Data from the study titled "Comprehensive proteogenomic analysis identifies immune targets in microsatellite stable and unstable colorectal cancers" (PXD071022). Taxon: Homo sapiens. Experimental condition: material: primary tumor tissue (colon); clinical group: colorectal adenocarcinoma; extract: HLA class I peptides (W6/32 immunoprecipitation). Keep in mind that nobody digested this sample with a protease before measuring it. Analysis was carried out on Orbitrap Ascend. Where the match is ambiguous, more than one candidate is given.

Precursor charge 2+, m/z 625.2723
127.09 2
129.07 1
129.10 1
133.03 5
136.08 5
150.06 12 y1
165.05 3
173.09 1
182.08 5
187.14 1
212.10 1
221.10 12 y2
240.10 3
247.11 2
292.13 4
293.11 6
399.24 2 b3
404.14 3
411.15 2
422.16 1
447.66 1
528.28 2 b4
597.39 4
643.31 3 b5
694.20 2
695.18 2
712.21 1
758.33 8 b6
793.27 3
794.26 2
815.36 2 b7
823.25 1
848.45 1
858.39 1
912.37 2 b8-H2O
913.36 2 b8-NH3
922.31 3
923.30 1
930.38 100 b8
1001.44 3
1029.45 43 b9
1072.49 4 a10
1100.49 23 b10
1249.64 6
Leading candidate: RLEEDDGDVAM
Conf.: near certain
Modifications: none
Formula: C49H80N14O22S
Theoretical neutral mass: 1248.5292 Da
Bonds covered: 8 of 10
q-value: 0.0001
Protein: Nuclear RNA export factor 1 (NXF1, Q9UBU9)
Residues: 51-61
Organism: Homo sapiens